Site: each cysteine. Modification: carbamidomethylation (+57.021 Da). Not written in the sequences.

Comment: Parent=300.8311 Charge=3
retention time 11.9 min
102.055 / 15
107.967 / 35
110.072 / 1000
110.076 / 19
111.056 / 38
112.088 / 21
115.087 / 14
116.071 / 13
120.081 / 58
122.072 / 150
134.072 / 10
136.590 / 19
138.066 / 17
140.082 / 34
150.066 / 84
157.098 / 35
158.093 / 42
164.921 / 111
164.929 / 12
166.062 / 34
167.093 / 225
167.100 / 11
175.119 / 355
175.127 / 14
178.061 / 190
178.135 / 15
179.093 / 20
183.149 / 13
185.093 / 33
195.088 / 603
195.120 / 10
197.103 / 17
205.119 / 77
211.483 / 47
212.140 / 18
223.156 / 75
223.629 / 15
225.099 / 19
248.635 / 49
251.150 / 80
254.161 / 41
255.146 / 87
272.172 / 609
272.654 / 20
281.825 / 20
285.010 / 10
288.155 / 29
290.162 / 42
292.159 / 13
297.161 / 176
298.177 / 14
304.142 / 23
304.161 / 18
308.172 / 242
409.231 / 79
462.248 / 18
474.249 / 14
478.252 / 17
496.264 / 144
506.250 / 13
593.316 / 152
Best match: GHIPSHPR (99%)
Modified residues: none; Formula: C39H61N15O10; Calculated monoisotopic mass: 899.4726 Da; Share of listed intensity explained: 80%; Backbone bonds with an ion: 7 of 7; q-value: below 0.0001; Protein: Basement membrane-specific heparan sulfate proteoglycan core protein (HSPG2, P98160); Specificity: one end was not made by the enzyme; Stretches of unproven order: none
Peaks accounted for:
mz,ion
175.119,y1
272.172,y2
136.590,y2(2+)
409.231,y3
205.119,y3(2+)
496.264,y4
248.635,y4(2+)
593.316,y5
297.161,y5(2+)
281.825,y7(3+)
195.088,b2
308.172,b3
158.093,y1-17
254.161,y2-18
255.146,y2-17
478.252,y4-18
288.155,y5-18(2+)
290.162,b3-18
474.249,b5-18
167.093,a2
157.098,int(PS-28)
185.093,int(PS)
197.103,int(SH-28)
223.156,int(HI-28)
225.099,int(SH)
251.150,int(HI)
298.177,int(IPS)
110.072,immonium H
112.088,immonium R-17

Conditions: Sample origin: Homo sapiens. Experimental condition: material: brain microvessels; extract: tryptic peptides (FASP). The proteins underwent trypsin digestion. Instrument = Q Exactive HF; fragmentation = HCD.